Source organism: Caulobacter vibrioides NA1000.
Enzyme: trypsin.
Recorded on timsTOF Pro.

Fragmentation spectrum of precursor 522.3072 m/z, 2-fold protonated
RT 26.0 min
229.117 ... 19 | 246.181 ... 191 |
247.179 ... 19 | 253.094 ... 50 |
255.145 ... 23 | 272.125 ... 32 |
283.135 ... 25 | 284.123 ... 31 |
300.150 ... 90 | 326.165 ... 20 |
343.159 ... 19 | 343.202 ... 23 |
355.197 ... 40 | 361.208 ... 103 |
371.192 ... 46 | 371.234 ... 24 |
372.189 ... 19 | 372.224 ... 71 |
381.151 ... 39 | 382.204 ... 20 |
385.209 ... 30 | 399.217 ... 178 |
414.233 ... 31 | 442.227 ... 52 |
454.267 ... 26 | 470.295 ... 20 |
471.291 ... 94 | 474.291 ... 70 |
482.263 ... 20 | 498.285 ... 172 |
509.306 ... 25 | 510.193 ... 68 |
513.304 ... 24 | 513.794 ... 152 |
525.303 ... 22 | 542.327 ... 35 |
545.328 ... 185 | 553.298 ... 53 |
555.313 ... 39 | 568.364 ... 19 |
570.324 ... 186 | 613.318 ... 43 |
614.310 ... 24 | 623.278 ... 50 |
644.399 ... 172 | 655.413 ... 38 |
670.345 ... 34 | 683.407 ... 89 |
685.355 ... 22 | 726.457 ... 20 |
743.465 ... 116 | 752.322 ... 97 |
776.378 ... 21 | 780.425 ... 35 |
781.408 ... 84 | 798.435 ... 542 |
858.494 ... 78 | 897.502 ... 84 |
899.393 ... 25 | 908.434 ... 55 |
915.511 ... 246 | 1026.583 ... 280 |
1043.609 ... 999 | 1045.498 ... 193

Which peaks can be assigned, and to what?
246.18,y2+
361.21,y3+
474.29,y4+
545.33,y5+
644.40,y6+
743.47,y7+
858.49,y8+
915.51,y9+
570.32,b6+
683.41,b7+
798.44,b8+
897.50,b9+
343.20,y3-H2O+
284.12,b3-NH3+
382.20,b4-H2O+
482.26,b5-NH3+
553.30,b6-NH3+
780.43,b8-H2O+
781.41,b8-NH3+
542.33,a6+
655.41,a7+
513.30,parent-H2O++
513.79,parent-NH3++
1043.61,parent+
229.12,LD internal
272.13,GDV internal
371.19,GDVV internal
385.21,DVVA internal

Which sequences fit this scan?
KGDVVALDVK
Confidence: 0.99
Lower-ranked matches: n/a

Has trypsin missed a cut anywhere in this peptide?
Missed cleavage count: 1; located after K1.